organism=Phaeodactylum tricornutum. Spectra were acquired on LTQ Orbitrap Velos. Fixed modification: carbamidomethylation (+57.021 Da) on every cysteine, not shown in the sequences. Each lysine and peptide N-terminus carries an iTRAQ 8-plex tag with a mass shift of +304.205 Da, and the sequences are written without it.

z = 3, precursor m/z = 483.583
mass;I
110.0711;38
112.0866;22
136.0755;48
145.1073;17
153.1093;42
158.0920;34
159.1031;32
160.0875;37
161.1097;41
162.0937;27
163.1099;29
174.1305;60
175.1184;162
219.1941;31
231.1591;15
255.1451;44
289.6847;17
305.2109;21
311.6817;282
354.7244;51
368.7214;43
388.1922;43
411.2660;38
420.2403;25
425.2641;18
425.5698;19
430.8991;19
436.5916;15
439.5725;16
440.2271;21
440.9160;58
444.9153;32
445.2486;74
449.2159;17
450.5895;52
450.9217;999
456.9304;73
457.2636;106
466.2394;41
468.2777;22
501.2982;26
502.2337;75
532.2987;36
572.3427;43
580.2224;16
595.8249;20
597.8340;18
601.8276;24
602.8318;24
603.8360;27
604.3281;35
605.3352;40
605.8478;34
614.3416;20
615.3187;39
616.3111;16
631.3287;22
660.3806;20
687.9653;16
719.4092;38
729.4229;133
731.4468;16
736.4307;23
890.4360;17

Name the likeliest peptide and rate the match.
T(+79.97)LMPRAYGR
Conf.: almost certain, 98%
Lower-ranked matches: none

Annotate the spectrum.
112.0866 R-NH3 immonium, 136.0755 Y immonium, 158.0920 y1-NH3, 175.1184 y1, 305.2109 intact tag, 311.6817 y5 2+, 449.2159 y4-NH3, 450.9217 precursor-H3PO4 3+, 466.2394 y4, 605.3352 y5-NH3, 719.4092 y6, 729.4229 b4-H3PO4

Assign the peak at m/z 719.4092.
The peak at m/z 719.4092 is y6: the last 6 residues (PRAYGR), charge 1+.

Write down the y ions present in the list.
y1, y4, y5 and y6.